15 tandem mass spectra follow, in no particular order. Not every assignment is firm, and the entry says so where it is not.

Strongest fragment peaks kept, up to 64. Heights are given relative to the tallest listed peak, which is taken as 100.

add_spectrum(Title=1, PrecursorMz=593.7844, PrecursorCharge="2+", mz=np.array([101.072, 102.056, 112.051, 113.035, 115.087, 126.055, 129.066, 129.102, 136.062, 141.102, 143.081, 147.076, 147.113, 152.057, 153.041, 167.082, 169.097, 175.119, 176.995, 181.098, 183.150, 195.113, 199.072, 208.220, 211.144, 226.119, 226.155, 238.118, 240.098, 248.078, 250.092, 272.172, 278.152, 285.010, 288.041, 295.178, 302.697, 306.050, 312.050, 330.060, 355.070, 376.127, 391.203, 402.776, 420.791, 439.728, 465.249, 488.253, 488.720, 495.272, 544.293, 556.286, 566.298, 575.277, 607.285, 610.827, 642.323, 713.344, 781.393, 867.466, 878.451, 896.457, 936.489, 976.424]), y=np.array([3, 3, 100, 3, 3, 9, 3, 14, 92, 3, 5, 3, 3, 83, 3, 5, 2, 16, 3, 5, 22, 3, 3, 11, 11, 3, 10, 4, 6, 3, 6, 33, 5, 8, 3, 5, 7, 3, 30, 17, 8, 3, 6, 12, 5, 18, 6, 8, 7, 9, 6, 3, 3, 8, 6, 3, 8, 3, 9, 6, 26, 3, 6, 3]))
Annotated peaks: imm(Q) at 101.072, y(1) at 175.119, a(2) at 183.150, b(2) at 211.144, y(2) at 272.172, y(7)-H3PO4^2 at 391.203, y(8)-H3PO4^2 at 439.728, y(9)-H3PO4^2 at 488.253, y(8)^2 at 488.720, y(5)-H3PO4 at 556.286, y(7)-H3PO4 at 781.393, y(8)-H3PO4 at 878.451, y(8) at 976.424
Best hit: LPPPQSQS[Phospho]PR
Assignment confidence: leaning, 65%
Alternatives: LPPPQS[Phospho]QSPR - doubtful, 30%
The fragments leave the site open.

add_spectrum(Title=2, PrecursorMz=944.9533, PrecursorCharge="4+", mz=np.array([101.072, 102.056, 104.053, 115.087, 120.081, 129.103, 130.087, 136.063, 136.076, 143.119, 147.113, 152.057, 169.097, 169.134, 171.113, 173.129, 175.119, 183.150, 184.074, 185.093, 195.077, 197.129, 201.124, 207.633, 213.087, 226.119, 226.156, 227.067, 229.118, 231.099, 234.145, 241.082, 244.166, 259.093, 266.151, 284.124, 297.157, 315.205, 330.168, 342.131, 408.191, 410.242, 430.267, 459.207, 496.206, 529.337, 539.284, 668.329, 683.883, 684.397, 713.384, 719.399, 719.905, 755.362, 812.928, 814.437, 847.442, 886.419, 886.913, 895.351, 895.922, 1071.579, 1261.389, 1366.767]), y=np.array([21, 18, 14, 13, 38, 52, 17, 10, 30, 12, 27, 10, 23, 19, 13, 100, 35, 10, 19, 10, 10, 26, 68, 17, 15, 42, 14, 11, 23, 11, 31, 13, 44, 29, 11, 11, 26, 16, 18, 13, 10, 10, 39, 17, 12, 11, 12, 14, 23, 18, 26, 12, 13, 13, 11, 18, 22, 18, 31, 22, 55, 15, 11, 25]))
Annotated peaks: nothing assigned
Best hit: unassigned

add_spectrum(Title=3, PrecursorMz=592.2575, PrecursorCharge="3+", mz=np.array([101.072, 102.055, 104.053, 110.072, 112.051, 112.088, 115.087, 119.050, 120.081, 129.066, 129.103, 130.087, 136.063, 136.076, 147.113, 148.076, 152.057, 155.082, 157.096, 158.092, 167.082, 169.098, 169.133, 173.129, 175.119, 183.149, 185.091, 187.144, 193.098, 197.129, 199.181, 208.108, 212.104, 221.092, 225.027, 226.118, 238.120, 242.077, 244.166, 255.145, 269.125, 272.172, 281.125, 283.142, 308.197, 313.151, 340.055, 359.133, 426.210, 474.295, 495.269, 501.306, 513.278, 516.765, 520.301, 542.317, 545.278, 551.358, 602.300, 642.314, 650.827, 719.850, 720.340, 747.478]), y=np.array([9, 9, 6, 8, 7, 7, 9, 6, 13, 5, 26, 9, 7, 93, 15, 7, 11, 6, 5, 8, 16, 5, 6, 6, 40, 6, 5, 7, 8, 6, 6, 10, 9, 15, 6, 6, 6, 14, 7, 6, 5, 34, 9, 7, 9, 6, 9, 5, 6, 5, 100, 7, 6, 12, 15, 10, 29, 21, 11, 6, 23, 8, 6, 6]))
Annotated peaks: imm(E) at 102.055, imm(M) at 104.053, imm(R-NH3) at 112.088, imm(Y) at 136.076, y(1)-NH3 at 158.092, y(1) at 175.119, a(2) at 193.098, b(2) at 221.092, PNG internal at 269.125, y(9)^2 at 516.765, y(10)^2 at 545.278, y(11)^2 at 602.300, y(12)-NH3^2 at 642.314, y(12)^2 at 650.827
Best hit: YGSS[Phospho]PNGPSGMESLRR
Assignment confidence: leaning, 70%
Alternatives: YGS[Phospho]SPNGPSGMESLRR - doubtful, 20%
The fragments leave the site open.

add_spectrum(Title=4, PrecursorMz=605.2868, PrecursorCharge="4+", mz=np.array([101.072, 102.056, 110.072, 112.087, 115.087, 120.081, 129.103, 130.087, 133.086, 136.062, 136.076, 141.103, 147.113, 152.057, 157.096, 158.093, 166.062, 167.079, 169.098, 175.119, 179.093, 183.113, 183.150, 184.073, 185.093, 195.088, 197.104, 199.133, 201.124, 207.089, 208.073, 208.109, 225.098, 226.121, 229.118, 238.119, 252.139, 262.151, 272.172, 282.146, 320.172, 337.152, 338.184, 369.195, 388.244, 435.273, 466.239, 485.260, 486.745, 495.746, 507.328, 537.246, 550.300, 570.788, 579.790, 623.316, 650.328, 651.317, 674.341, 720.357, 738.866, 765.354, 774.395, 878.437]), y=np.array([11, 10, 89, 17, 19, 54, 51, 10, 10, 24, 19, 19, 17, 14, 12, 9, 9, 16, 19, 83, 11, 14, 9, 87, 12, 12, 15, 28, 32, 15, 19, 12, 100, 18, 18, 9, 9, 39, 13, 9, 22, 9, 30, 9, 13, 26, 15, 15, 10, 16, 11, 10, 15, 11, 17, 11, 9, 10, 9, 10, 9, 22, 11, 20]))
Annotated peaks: nothing assigned
Best hit: unknown

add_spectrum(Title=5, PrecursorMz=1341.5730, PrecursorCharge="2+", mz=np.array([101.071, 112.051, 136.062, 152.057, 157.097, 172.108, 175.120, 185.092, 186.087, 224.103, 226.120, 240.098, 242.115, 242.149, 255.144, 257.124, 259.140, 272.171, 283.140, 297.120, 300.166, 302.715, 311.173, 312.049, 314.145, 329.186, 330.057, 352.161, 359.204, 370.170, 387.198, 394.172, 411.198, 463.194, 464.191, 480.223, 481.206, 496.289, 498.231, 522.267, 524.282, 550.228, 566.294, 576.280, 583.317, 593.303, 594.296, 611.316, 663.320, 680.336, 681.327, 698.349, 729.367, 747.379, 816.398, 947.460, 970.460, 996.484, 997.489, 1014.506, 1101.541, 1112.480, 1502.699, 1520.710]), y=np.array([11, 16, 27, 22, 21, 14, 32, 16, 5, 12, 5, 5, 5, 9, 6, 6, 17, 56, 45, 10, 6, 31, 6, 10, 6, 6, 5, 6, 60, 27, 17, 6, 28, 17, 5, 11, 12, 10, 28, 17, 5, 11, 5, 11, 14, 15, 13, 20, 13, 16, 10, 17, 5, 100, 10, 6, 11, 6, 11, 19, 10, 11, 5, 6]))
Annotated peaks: nothing assigned
Best hit: none found

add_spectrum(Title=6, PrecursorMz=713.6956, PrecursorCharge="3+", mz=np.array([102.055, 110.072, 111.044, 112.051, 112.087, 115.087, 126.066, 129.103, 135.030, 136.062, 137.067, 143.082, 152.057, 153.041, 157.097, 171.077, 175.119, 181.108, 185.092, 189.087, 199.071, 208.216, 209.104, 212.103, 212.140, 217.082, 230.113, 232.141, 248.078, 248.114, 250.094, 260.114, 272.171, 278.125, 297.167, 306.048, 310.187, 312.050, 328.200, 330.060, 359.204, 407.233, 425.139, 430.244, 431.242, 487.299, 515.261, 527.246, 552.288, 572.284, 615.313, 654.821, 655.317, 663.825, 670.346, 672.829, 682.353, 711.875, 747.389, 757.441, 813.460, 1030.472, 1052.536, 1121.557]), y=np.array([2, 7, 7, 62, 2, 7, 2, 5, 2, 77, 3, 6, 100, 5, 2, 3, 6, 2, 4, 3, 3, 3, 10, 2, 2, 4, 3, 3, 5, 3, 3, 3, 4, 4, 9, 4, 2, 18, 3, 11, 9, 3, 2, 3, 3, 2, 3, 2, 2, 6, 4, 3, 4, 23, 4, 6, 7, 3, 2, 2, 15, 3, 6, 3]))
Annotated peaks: nothing assigned
Best hit: no peptide assigned

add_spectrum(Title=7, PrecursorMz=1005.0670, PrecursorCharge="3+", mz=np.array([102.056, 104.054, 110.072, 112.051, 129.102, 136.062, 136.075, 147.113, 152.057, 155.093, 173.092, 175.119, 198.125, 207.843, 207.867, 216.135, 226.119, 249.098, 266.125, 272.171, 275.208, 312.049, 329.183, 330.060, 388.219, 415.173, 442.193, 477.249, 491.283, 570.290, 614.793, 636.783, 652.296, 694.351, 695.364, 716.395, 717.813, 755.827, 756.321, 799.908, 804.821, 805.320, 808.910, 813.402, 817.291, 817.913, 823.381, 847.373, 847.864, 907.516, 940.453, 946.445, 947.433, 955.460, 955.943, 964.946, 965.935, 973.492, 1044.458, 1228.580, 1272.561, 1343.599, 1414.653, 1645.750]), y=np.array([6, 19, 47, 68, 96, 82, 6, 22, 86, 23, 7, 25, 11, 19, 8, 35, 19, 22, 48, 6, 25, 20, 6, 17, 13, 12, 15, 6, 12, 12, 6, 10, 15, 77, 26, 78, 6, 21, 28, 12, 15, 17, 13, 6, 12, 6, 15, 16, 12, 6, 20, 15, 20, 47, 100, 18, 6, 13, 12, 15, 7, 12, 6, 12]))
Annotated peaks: imm(E) at 102.056, imm(M) at 104.054, y(1)-H2O at 129.102, y(1) at 147.113, b(2)-H2O at 198.125, b(2) at 216.135, y(2) at 275.208, b(4) at 388.219, y(4) at 491.283, y(11)-H3PO4^2 at 614.793, b(12)-H3PO4^2 at 636.783, y(6) at 716.395, y(8) at 973.492, b(10)-H3PO4 at 1044.458, y(11)-H3PO4 at 1228.580, b(12)-H3PO4 at 1272.561, y(12)-H3PO4 at 1343.599, y(13)-H3PO4 at 1414.653
Best hit: SKTAVS[Phospho]EDEDVEMADAS[Phospho]DEQPQTDKK
Assignment confidence: fairly confident, 85%
Alternatives: other - doubtful, 15%
Modifications: phosphorylation on S6 and phosphorylation on S17
Explained intensity: 27%

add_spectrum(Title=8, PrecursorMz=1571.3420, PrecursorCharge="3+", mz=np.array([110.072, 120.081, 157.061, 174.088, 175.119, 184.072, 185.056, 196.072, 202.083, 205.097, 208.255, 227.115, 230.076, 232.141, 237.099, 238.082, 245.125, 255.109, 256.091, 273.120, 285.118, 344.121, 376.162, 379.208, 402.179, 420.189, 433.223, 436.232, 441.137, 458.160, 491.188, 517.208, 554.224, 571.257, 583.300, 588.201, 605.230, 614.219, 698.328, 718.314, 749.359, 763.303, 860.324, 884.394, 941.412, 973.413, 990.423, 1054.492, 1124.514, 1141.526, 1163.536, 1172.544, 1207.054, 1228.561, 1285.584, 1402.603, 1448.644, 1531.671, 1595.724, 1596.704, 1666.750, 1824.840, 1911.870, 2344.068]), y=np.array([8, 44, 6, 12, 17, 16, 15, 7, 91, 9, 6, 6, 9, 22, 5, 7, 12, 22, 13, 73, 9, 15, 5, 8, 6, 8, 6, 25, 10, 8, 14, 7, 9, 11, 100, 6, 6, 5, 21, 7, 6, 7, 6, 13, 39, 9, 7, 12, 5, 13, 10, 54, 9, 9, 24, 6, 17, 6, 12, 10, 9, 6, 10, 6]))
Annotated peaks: nothing assigned
Best hit: no confident match

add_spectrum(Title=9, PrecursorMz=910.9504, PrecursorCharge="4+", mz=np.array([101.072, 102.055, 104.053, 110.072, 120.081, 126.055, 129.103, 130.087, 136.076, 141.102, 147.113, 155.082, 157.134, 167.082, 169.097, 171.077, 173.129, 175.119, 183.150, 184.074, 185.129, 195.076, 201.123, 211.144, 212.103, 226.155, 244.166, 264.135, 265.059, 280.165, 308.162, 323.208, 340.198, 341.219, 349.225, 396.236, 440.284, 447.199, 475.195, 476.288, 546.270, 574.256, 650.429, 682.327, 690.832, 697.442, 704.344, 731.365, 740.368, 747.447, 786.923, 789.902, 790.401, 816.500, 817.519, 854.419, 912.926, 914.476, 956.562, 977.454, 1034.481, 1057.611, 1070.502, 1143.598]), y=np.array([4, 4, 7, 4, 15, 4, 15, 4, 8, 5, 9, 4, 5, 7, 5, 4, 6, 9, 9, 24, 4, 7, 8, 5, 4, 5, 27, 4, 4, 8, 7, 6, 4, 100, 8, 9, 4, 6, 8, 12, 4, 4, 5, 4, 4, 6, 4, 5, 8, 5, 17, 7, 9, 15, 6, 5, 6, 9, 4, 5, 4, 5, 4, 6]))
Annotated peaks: nothing assigned
Best hit: no peptide assigned

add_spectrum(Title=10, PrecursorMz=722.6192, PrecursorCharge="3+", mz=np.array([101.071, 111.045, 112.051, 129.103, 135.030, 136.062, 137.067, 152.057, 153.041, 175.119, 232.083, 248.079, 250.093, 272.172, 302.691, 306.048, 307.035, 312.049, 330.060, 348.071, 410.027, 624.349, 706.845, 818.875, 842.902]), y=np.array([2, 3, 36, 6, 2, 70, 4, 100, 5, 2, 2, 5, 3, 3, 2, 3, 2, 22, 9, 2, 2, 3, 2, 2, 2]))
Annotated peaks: nothing assigned
Best hit: no peptide assigned

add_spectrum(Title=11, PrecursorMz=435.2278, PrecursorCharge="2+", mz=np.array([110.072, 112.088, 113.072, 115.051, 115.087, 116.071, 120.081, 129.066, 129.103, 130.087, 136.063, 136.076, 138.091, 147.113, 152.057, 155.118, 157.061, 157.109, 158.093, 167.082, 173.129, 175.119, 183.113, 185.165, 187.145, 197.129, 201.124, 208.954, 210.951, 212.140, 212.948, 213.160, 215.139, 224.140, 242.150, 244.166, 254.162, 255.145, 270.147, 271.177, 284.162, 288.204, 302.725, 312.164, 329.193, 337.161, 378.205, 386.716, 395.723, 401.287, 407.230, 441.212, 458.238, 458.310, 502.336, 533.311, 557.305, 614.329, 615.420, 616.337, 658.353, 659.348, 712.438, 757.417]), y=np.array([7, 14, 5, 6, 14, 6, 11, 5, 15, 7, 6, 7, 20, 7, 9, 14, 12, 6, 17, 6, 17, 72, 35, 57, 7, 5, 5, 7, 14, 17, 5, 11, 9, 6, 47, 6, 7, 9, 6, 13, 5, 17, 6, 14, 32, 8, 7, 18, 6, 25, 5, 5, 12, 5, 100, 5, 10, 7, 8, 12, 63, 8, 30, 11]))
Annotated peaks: imm(R-NH3) at 112.088, b(2)-H3PO4 at 157.061, y(1)-H2O at 157.109, y(1)-NH3 at 158.093, y(1) at 175.119, b(3)-H3PO4 at 270.147, y(2)-NH3 at 271.177, y(2) at 288.204, y(3) at 401.287, y(4) at 502.336, y(5) at 615.420
Best hit: SS[Phospho]ITLIR
Assignment confidence: tentative, 50%
Alternatives: S[Phospho]SITLIR - doubtful, 30%; S[Phospho]SITILR - doubtful, 15%

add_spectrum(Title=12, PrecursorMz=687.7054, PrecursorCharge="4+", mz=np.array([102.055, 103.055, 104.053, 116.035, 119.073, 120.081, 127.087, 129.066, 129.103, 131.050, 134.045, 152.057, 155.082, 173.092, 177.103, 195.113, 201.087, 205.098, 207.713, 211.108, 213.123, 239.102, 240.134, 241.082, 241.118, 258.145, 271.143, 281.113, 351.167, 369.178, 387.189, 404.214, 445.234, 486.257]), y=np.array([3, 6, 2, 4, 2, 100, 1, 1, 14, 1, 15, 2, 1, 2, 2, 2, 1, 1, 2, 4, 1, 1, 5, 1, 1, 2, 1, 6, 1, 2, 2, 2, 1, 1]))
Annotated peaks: nothing assigned
Best hit: no peptide assigned

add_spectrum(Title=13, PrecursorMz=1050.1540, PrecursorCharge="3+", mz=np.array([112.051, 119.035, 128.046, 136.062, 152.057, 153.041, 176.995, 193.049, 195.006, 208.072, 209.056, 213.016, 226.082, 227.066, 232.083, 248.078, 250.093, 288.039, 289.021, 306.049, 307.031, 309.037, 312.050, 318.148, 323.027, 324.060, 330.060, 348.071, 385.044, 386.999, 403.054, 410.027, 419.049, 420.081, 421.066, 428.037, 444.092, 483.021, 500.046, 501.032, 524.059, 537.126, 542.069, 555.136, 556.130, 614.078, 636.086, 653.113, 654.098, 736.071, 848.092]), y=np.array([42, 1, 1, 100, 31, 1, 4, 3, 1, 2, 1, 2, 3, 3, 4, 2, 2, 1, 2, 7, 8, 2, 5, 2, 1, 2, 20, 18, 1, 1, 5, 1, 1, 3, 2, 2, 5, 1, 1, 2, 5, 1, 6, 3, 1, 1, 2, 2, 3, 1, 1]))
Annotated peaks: nothing assigned
Best hit: not identified

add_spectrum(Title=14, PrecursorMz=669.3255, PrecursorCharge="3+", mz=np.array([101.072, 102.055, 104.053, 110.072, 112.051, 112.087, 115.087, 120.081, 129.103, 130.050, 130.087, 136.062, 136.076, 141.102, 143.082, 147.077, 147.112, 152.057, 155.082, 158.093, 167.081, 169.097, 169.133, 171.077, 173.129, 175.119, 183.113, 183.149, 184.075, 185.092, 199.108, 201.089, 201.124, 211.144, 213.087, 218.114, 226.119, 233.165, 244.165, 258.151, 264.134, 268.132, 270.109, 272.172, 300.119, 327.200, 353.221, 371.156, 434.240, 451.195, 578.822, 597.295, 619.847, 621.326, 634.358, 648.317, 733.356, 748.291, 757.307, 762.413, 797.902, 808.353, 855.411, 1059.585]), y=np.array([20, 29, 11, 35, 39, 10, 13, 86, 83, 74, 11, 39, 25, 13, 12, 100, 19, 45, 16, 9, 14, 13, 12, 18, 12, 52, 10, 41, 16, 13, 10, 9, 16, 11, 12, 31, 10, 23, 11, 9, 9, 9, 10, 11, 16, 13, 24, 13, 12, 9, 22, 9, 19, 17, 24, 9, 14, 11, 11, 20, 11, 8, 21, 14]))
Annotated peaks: nothing assigned
Best hit: unknown

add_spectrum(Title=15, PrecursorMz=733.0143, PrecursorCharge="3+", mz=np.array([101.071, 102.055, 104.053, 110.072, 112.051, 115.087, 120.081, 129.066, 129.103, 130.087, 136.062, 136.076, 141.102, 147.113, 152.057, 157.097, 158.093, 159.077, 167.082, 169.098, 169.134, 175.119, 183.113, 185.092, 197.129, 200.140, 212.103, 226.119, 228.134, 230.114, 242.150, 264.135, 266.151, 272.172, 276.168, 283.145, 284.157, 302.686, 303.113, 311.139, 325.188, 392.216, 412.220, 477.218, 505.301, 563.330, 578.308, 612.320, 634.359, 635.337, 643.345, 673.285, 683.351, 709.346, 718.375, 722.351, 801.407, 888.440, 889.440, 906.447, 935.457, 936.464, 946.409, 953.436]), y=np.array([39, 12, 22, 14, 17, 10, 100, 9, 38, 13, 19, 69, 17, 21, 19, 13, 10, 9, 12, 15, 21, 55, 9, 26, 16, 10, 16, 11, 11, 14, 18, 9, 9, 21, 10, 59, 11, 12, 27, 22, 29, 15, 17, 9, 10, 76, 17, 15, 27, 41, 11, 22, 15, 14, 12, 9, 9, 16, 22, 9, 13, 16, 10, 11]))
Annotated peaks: nothing assigned
Best hit: unidentified

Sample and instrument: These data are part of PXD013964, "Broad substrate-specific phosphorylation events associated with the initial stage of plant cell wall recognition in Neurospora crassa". The sample was taken from Neurospora crassa. Digestion: trypsin. Mass spectrometer used: Q Exactive.